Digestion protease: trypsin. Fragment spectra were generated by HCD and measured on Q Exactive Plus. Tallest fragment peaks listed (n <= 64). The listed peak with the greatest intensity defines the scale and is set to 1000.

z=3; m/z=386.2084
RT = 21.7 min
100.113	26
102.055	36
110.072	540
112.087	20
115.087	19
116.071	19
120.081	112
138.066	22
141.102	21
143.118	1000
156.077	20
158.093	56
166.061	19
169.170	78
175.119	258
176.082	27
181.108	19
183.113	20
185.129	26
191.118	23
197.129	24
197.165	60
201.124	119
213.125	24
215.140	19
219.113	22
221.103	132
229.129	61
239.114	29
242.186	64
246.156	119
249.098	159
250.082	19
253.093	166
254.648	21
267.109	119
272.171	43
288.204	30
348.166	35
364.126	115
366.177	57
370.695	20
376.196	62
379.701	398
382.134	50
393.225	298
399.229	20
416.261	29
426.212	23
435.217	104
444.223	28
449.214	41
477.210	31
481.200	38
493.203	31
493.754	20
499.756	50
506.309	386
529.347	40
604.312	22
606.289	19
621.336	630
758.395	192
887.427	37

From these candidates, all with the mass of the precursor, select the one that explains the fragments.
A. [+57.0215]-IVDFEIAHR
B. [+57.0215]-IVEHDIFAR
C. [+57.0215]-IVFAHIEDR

Select B ([+57.0215]-IVEHDIFAR). Totals of matched b and y ions: 4 for A, 9 for B and 5 for C.

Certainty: 90%
What each peak is: 143.118 is a1 | 621.336 is y5 | 110.072 is imm H | 379.701 is y6++ | 506.309 is y4 | 393.225 is y3 | 175.119 is y1 | 758.395 is y6 | 253.093 is int. HD | 249.098 is int. EH-H2O | 267.109 is int. EH | 246.156 is y2 | 364.126 is int. EHD-H2O | 120.081 is imm F | 435.217 is y7-H2O++ | 242.186 is a2 | 376.196 is y3-NH3 | 229.129 is y2-NH3 | 366.177 is int. VEH | 158.093 is y1-NH3 | 382.134 is int. EHD | 102.055 is imm E | 348.166 is int. VEH-H2O | 239.114 is int. EH-CO | 444.223 is y7++ | 191.118 is int. FA-CO | 604.312 is y5-NH3 | 219.113 is int. FA | 370.695 is y6-H2O++ | 112.087 is imm R-NH3 | 493.754 is y8++